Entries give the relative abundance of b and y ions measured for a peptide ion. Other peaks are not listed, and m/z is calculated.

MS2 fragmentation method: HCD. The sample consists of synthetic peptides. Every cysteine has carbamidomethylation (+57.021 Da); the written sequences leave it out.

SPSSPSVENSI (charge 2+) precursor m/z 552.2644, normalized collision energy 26
132.102 76 y(1)
185.092 35 b(2)
219.134 100 y(2)
272.124 11 b(3)
333.177 16 y(3)
359.156 35 b(4)
456.209 7 b(5)
462.219 13 y(4)
642.309 74 b(7)
745.373 25 y(7)
771.352 78 b(8)
885.395 78 b(9)
972.427 63 b(10)

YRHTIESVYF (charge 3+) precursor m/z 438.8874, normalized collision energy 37
166.086 100 y(1)
229.119 3 b(3)(2+)
279.643 16 b(4)(2+)
320.172 11 b(2)
329.150 7 y(2)
336.185 10 b(5)(2+)
400.706 20 b(6)(2+)
428.218 4 y(3)
444.222 15 b(7)(2+)
457.231 14 b(3)
515.250 4 y(4)
558.278 29 b(4)
575.288 2 b(9)(2+)
671.362 11 b(5)
800.405 22 b(6)
887.437 26 b(7)
986.505 5 b(8)

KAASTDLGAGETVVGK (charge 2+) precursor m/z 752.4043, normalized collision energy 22
147.113 65 y(1)
200.139 33 b(2)
204.134 81 y(2)
271.176 25 b(3)
303.203 42 y(3)
574.283 78 b(6)
687.367 56 b(7)
689.383 27 y(7)
744.389 100 b(8)
817.441 72 y(9)
930.525 55 y(10)
1045.552 22 y(11)
1201.606 52 b(13)
1300.674 45 b(14)
1304.669 39 y(14)
1375.706 50 y(15)

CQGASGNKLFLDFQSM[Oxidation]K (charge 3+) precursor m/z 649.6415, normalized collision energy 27
147.113 9 y(1)
289.096 39 b(2)
294.148 3 y(2)
328.657 2 y(5)(2+)
346.118 14 b(3)
381.180 10 y(3)
402.177 4 b(8)(2+)
417.155 9 b(4)
442.713 2 y(7)(2+)
458.719 10 b(9)(2+)
509.239 5 y(4)
516.247 3 y(8)(2+)
532.253 7 b(10)(2+)
588.795 2 b(11)(2+)
636.836 3 y(10)(2+)
646.309 3 b(12)(2+)
656.307 15 y(5)
675.252 3 b(7)
693.858 2 y(11)(2+)
719.843 2 b(13)(2+)
722.369 8 y(12)(2+)
765.885 27 y(13)(2+)
771.334 29 y(6)
783.872 2 b(14)(2+)
801.403 10 y(14)(2+)
803.346 4 b(8)
829.914 100 y(15)(2+)
884.418 22 y(7)
893.943 6 y(16)(2+)
916.431 5 b(9)
1031.487 31 y(8)
1063.499 3 b(10)
1144.571 10 y(9)